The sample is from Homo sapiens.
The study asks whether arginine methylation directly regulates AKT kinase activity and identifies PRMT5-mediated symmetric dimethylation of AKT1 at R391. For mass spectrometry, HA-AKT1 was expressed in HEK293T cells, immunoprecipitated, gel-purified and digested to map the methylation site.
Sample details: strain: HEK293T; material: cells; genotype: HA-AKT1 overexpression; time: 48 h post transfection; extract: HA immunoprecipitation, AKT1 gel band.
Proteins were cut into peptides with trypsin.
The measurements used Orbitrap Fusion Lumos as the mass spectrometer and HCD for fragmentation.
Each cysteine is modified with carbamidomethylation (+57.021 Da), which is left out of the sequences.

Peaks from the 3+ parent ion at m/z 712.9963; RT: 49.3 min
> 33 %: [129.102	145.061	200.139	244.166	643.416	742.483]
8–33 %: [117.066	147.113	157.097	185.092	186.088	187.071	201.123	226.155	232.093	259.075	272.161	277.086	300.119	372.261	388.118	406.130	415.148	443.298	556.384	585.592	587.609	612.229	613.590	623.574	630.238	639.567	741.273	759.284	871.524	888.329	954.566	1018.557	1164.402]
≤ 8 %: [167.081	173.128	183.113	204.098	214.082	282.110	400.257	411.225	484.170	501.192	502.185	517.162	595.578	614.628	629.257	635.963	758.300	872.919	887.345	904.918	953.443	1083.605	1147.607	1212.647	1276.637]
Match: SGSPSDN[Deamidated]SGAEEM[Oxidation]EVSLAKPK
Probability correct: 90%
PTMs: deamidation on N7 and oxidation on M13
Chemical formula: C86H141N23O38S
Precursor error: +6.6 ppm
Precursor neutral mass: 2135.967 Da
Annotated peaks: 244.17 = y(2), 643.42 = y(6), 129.10 = y(1)-H2O, 145.06 = b(2), 200.14 = AK internal, 742.48 = y(7), 372.26 = y(3), 277.09 = EM[Oxidation] internal, 443.30 = y(4), 871.52 = y(8), 232.09 = b(3), 226.16 = y(2)-H2O, 415.15 = PSDN[Deamidated] internal, 556.38 = y(5), 388.12 = EEM[Oxidation]-H2O internal, 300.12 = PSD internal, 185.09 = SP internal, 157.10 = SP-CO internal, 406.13 = EEM[Oxidation] internal, 117.07 = a(2), 201.12 = SL internal, 259.08 = EM[Oxidation]-H2O internal, 1018.56 = y(9), 147.11 = y(1), 954.57 = y(9)-CH4SO, 272.16 = SLA internal, 204.10 = a(3), 953.44 = y(18)^2+, 282.11 = PSD-H2O internal, 1147.61 = y(10), 1276.64 = y(11), 1083.61 = y(10)-CH4SO, 872.92 = y(17)-CH4SO^2+, 173.13 = SL-CO internal, 1212.65 = y(11)-CH4SO, 904.92 = y(17)^2+, 167.08 = SP-H2O internal, 400.26 = SLAK internal, 635.96 = y(18)^3+, 183.11 = SL-H2O internal, 214.08 = b(3)-H2O